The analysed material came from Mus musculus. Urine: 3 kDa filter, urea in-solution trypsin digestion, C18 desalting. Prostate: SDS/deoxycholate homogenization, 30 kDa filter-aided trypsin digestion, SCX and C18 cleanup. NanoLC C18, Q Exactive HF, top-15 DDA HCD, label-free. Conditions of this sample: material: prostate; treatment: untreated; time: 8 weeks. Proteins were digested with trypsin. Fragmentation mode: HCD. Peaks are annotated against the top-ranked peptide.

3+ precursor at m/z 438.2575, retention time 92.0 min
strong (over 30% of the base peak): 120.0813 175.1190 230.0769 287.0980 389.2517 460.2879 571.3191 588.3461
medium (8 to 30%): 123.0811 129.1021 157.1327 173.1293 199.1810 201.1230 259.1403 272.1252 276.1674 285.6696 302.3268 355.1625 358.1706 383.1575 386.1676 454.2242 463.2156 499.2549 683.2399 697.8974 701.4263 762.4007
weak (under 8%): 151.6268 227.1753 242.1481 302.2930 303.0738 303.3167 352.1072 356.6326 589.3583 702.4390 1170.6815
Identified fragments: y_1 at 175.12 | y_2 at 276.17 | y_3 at 389.25 | y_4 at 460.29 | y_5 at 588.35 | y_6 at 701.43 | b_2 at 230.08 | b_3 at 287.10 | b_4 at 386.17 | b_5 at 499.25 | y_2-NH3 at 259.14 | y_5-NH3 at 571.32 | y_5-H2O 2+ at 285.67 | a_4 at 358.17 | internal LL-CO at 199.18 | internal LL at 227.18 | internal LQ at 242.15 | internal DGV at 272.13
Proposed peptide: NDGVLLLQALTR
Assignment confidence: very strong
Error: -0.3 ppm
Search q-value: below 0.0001
Source protein: General vesicular transport factor p115 (Uso1, Q9Z1Z0)
Protein positions: 184-195
Species: Mus musculus
Precursor neutral mass: 1311.751 Da